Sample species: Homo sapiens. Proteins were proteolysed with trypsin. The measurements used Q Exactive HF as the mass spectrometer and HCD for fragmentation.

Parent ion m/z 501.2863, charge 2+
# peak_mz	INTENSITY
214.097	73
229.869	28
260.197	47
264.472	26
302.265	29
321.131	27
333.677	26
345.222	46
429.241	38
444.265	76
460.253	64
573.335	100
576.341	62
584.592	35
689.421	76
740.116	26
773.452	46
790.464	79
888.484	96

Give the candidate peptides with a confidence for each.
LDK(lac)LDGLR 0.90

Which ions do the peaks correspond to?
y3: 345.222
b3: 429.241
y4: 460.253
y5: 573.335
y6: 773.452
y7: 888.484

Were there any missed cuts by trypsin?
Zero.

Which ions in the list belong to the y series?
y3, y4, y5, y6 and y7.

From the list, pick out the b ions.
b3.

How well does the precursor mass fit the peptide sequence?
That is an error of +2.7 ppm, since the calculated m/z is 501.2849.